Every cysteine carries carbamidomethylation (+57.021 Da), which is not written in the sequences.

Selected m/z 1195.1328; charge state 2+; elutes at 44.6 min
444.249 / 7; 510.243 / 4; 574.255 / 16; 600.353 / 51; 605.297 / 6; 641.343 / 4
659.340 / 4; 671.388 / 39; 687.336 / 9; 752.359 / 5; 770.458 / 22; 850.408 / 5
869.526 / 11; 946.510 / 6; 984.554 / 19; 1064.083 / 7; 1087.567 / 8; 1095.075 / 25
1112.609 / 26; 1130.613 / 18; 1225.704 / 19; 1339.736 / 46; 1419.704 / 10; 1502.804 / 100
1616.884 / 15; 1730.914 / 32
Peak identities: {"574.255": "int(PTIM(ox)D)", "600.353": "y(5)", "641.343": "b(6)-H2O", "659.340": "b(6)", "671.388": "y(6)", "770.458": "y(7)", "869.526": "y(8)", "984.554": "y(9)", "1095.075": "y(19)^2+", "1112.609": "y(10)", "1225.704": "y(11)", "1339.736": "y(12)", "1502.804": "y(13)", "1730.914": "y(15)"}
Possible identities: {"SIPTIM(ox)DIYNLQDVVAPSQLR": "very high"}
PTMs: oxidation on M6 | Formula: C105H173N27O34S | Precursor mass error: +6.3 ppm | Share of listed intensity explained: 81% | Bonds covered: 11 of 20 | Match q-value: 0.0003 | Protein: NADH dehydrogenase [ubiquinone] 1 alpha subcomplex subunit 6 (At3g12260, Q9LHI0) | Protein positions: 36-56 | Taxon: Arabidopsis thaliana | Order taken from the database: S1-I2, P3-M6, D7-I8, P17-R21

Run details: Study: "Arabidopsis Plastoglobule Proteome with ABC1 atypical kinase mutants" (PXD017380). Species sampled: Arabidopsis thaliana. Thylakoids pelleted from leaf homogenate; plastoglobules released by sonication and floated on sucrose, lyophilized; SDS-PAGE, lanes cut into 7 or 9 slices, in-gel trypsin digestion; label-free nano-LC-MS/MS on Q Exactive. For digestion, trypsin was used. The instrument used was Q Exactive.